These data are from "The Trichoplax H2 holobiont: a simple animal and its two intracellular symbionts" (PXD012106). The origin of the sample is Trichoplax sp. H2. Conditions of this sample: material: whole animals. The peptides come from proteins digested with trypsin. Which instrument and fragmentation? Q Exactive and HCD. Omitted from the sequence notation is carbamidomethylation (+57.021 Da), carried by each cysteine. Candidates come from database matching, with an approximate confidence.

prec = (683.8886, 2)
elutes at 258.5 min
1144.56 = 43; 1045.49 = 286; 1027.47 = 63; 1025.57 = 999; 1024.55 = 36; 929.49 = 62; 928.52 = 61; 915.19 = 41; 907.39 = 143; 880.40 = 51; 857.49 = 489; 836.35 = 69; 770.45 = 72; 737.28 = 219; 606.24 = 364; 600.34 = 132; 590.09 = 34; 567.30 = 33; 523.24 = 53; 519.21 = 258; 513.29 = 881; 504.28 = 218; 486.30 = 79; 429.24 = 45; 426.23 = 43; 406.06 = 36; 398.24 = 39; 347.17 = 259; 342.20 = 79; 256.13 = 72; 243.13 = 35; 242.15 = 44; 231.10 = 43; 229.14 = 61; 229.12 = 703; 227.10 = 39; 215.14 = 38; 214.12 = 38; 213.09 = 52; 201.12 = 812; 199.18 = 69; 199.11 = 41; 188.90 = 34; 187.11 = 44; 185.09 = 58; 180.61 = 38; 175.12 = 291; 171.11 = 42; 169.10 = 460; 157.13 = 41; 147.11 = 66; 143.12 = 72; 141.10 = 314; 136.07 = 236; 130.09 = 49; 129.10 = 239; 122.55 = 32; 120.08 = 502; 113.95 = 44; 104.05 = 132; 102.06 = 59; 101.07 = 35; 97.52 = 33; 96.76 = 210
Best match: DLIPASGINPLTR
Match confidence: confident
Runners-up: nothing close
Modifications: none
Calculated monoisotopic mass: 1365.7616 Da
Error: +0.8 ppm
Share of listed intensity explained: 57%
Backbone bonds with an ion: 8 of 12
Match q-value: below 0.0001
Protein: Serpin domain-containing protein (TRIADDRAFT_63332, B3S279)
Neutral mass: 1365.763 Da
Fragment annotation: 1025.57 y10; 513.29 y10²⁺; 201.12 a2; 229.12 b2; 857.49 y8; 169.10 int PA; 141.10 int PA-CO; 175.12 y1; 504.28 y10-H2O²⁺; 600.34 y5; 486.30 y4; 342.20 b3; 256.13 int PAS; 143.12 int GI-CO; 770.45 y7; 928.52 y9; 429.24 y8²⁺; 171.11 int GI; 215.14 int LT